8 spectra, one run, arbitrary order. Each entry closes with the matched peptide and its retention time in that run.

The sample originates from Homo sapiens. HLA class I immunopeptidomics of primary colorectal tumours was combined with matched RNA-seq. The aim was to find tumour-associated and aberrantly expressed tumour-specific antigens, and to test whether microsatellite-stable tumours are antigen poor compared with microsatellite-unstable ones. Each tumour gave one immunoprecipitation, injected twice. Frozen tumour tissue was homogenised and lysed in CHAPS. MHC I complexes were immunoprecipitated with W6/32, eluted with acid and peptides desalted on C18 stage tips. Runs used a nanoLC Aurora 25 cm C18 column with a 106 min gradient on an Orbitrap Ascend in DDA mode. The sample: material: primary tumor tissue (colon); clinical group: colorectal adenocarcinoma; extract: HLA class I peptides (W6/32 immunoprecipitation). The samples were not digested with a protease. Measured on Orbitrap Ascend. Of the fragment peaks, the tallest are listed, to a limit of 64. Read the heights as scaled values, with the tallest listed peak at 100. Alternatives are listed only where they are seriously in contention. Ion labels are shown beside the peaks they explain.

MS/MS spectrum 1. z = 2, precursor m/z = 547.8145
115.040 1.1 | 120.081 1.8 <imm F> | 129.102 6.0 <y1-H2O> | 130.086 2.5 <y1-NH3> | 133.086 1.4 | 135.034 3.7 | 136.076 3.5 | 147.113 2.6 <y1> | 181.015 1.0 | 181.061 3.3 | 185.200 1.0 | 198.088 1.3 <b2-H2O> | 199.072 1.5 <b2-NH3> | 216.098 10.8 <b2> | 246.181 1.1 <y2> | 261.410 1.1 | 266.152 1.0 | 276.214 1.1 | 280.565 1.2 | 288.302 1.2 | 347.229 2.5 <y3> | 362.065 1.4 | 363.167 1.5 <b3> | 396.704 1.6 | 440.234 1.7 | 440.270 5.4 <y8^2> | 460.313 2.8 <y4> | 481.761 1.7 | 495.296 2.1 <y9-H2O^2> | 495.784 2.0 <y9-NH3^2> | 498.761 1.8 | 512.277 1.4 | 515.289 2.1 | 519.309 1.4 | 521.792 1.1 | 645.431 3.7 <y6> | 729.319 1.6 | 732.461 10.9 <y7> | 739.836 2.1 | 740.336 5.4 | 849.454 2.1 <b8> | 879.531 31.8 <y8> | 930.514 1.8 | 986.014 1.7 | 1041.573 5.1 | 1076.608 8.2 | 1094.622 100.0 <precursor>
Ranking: {"SQFSGKITVK": "near certain"}
Recorded at 38.8 min

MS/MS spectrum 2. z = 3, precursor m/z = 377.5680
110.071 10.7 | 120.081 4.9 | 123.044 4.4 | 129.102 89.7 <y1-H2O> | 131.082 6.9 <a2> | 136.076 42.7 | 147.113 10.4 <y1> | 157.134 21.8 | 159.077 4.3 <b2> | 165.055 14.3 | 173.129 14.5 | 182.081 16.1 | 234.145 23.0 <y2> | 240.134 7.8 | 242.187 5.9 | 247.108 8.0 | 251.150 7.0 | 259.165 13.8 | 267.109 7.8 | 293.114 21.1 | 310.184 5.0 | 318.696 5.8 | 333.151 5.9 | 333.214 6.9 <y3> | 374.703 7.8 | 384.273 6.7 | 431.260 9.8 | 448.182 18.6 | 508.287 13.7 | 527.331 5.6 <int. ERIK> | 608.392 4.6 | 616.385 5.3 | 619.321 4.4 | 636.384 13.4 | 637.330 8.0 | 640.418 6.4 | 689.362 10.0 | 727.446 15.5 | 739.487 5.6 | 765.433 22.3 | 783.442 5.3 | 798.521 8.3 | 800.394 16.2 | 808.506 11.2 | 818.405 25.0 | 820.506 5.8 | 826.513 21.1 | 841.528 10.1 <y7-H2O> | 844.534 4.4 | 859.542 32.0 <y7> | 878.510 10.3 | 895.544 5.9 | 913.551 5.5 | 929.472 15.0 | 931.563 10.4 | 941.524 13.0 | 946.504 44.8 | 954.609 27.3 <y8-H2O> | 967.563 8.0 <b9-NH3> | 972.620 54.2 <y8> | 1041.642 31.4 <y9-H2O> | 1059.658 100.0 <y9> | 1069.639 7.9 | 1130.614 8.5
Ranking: {"ASIERIKVSK": "near certain"}
Recorded at 28.5 min

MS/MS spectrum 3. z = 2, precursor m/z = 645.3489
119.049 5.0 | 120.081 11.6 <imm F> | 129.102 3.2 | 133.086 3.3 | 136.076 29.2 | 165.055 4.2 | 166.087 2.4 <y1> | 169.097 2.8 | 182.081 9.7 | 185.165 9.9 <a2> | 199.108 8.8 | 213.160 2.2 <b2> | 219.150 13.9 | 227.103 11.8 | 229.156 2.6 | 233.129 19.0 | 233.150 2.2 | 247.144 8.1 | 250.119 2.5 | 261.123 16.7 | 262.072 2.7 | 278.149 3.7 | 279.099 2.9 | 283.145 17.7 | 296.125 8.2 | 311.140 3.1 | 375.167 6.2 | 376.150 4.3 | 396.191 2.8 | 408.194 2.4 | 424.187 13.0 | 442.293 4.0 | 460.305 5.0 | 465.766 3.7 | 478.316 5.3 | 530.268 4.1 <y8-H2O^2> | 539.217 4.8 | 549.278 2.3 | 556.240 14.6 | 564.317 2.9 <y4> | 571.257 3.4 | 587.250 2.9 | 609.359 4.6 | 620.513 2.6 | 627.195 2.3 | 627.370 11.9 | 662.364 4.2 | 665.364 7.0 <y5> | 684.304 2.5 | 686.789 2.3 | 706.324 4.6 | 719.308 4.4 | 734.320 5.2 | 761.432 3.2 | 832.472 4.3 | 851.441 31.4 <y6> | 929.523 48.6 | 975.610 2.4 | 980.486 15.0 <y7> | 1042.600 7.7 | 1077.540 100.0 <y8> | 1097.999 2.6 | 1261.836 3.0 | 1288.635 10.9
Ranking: {"VLPEWTIREF": "near certain"}
Probable second peptide in the scan: YFPYYPYNY, 2+, precursor 645.28. Ions: 182.081 -> y1, 296.125 -> y2, 311.140 -> b2, 408.194 -> b3, 556.240 -> y4, 571.257 -> b4, 719.308 -> y5, 734.320 -> b5
Recorded at 107.8 min

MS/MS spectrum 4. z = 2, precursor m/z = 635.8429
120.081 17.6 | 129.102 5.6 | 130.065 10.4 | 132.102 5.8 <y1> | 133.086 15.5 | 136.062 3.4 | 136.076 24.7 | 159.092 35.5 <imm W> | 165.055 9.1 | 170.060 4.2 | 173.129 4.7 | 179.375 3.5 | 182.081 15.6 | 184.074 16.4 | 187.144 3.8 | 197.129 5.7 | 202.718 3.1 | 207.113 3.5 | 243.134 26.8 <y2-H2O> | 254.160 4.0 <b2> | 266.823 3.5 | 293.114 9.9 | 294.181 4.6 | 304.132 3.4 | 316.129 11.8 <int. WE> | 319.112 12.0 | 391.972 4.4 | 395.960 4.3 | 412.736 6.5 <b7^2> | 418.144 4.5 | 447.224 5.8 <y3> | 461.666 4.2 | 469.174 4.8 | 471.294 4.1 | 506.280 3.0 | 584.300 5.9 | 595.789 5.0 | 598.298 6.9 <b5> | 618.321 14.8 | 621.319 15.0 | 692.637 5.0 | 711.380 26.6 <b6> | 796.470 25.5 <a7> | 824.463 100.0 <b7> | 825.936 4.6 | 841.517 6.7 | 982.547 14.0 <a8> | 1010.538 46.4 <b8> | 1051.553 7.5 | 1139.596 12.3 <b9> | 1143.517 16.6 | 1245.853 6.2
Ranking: {"RPSQELLWEL": "near certain"}
Recorded at 107.6 min

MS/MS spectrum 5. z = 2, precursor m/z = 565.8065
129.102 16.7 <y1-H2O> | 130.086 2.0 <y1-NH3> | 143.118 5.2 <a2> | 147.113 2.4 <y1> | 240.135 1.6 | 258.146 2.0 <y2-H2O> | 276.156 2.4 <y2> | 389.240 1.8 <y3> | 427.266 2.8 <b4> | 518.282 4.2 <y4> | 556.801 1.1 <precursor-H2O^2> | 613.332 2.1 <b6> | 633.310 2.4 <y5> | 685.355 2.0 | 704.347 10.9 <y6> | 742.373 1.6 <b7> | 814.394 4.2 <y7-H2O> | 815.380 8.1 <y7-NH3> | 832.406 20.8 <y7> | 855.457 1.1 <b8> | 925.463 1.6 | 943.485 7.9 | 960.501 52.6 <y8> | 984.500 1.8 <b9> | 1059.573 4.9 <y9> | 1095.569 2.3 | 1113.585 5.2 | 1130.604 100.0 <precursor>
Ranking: {"AVKQADEIEK": "near certain"}
Recorded at 17.5 min

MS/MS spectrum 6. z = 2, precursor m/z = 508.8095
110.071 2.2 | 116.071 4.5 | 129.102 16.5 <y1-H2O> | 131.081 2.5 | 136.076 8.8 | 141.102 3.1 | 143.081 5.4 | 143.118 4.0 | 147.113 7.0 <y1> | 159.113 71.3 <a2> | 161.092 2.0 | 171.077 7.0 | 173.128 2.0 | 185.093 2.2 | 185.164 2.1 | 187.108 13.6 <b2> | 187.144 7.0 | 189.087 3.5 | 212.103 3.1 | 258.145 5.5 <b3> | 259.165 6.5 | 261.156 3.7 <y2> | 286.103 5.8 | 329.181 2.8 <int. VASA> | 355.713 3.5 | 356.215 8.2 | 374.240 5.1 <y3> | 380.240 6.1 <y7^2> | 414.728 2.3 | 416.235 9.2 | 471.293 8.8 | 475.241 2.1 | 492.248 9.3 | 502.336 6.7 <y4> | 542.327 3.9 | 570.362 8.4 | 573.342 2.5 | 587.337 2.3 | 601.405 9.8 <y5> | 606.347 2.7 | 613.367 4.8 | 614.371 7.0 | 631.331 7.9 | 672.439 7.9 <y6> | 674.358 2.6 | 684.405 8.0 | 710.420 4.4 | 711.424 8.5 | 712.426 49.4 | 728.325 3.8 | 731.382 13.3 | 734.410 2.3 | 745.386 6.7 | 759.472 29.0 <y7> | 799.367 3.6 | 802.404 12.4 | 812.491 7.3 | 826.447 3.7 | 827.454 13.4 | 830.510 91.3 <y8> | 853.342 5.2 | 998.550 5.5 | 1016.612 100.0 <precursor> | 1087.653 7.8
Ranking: {"SVASAVKLNK": "near certain"}
Probable second peptide in the scan: STDPAAPNLK, 2+, precursor 507.27. Ions: 189.087 -> b2, 471.293 -> y4, 542.327 -> y5, 613.367 -> y6, 710.420 -> y7
Recorded at 31.5 min

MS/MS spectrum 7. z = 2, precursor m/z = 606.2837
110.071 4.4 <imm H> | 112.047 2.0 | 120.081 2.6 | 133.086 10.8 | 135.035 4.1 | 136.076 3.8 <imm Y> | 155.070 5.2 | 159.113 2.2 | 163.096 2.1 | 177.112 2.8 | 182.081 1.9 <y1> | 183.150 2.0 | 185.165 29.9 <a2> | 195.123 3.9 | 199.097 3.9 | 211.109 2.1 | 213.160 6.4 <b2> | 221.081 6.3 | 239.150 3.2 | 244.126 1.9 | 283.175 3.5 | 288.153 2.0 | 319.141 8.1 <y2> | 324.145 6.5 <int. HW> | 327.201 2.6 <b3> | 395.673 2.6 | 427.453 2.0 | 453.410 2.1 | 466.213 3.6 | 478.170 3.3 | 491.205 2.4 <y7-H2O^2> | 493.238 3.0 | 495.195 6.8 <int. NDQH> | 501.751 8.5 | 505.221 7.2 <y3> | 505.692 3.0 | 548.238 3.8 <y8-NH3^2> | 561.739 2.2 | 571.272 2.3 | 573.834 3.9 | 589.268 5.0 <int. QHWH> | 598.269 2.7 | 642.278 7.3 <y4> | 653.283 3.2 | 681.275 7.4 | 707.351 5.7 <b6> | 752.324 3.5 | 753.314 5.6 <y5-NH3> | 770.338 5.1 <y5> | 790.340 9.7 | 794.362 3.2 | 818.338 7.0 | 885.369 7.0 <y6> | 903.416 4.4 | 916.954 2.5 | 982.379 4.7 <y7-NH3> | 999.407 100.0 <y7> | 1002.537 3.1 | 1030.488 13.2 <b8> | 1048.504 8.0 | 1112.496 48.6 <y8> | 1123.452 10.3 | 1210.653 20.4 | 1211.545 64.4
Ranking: {"VLNDQHWHY": "near certain"}
Recorded at 54.8 min

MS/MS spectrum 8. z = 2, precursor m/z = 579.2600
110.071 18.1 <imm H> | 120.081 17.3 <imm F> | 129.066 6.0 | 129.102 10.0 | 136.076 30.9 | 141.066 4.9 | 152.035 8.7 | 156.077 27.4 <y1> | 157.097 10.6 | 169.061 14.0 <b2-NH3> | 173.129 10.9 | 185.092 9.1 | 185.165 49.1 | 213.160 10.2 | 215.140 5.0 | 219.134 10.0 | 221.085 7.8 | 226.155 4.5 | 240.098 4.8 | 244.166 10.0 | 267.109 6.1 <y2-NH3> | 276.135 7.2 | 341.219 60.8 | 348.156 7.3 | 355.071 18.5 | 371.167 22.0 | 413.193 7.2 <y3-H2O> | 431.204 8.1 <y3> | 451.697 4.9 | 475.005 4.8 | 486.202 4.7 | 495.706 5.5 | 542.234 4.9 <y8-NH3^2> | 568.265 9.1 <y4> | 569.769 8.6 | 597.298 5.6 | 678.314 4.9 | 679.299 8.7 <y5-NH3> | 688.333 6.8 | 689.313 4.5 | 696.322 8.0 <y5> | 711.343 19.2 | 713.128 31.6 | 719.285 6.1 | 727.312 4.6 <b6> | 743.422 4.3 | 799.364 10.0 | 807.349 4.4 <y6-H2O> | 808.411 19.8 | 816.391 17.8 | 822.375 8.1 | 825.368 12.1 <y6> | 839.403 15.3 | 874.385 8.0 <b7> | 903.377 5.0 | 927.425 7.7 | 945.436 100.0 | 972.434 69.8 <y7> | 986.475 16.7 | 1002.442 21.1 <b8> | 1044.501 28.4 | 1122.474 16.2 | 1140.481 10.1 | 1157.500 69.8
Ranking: {"GQFEQHFQH": "near certain"}
Recorded at 34.7 min